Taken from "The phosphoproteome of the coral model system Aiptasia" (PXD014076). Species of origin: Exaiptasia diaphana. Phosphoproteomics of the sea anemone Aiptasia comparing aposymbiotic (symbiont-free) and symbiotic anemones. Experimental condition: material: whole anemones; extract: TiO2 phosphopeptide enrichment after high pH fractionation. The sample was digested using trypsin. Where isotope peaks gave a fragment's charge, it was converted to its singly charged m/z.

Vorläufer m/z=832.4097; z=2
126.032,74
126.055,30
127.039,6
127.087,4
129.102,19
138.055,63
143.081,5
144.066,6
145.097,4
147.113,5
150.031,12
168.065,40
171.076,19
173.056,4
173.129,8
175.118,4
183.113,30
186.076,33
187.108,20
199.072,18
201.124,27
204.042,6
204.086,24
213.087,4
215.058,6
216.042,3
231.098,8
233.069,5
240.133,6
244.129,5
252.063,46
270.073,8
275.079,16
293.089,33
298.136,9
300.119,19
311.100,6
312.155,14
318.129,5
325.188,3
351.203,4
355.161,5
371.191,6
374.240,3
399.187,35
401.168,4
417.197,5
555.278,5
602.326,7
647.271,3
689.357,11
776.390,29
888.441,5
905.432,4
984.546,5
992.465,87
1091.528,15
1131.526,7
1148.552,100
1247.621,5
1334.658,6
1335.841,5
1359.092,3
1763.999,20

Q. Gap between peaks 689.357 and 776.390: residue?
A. The spacing comes out at 87.033. That corresponds to serine (S), residue mass 87.032.

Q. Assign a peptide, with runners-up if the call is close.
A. VTESVGVSESSNNNLK (near certain)

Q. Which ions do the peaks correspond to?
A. 1148.552 [y11], 992.465 [y9], 399.187 [b4-H2O], 183.113 [b2-H2O], 776.390 [y7], 201.124 [b2], 129.102 [y1-H2O], 300.119 [int. TES-H2O], 1091.528 [y10], 312.155 [b3-H2O], 689.357 [y6], 173.129 [a2], 1131.526 [y11-NH3], 602.326 [y5], 1334.658 [y13], 147.113 [y1], 417.197 [b4], 244.129 [int. SVG], 1247.621 [y12], 555.278 [b6-H2O], 318.129 [int. TES], 905.432 [y8], 374.240 [y3]

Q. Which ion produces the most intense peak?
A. What appears at m/z 1148.552 is y11, namely the last 11 residues (GVSESSNNNLK), charge 1+.

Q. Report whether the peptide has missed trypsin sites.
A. There are none.

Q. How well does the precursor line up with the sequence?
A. The calculated m/z equals 832.4103; accordingly, the error equals -0.7 ppm.